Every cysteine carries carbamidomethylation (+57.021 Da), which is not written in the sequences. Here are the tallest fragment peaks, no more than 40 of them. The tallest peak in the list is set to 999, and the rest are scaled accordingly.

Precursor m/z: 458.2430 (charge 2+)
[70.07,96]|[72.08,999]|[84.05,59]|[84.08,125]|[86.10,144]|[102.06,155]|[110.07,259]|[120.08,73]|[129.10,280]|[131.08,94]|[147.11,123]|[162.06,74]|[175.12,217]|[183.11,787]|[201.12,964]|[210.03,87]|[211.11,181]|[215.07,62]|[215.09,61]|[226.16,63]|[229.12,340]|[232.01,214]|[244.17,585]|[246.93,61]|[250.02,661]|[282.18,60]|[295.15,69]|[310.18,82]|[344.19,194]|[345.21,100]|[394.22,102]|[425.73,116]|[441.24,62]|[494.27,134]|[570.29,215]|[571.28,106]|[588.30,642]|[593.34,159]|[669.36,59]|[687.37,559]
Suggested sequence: EVVENTPK, probability 0.99
Modifications: none | Formula: C39H66N10O15 | Theoretical neutral mass: 914.4709 Da | Residues the ladder does not order: E1-V2, E4-N5
Assigned peaks: [(72.08, "imm V"), (201.12, "a2"), (588.30, "y5"), (244.17, "y2"), (687.37, "y6"), (229.12, "b2"), (129.10, "y1-H2O"), (570.29, "y5-H2O"), (344.19, "y6²⁺"), (211.11, "b2-H2O"), (102.06, "a1"), (84.08, "imm K-NH3"), (147.11, "y1"), (345.21, "y3"), (70.07, "imm P"), (310.18, "b3-H2O"), (226.16, "y2-H2O"), (441.24, "y4-H2O"), (669.36, "y6-H2O"), (84.05, "imm E-H2O")]

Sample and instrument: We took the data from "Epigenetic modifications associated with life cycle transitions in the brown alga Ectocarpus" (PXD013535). The sample is from Ectocarpus siliculosus. Recorded for this sample: strain: Ec32; material: histones from isolated nuclei; extract: acid-extracted histones, SDS-PAGE gel band, protease digest. The protease here was trypsin. Spectra were acquired by HCD fragmentation; the instrument was Q Exactive HF-X.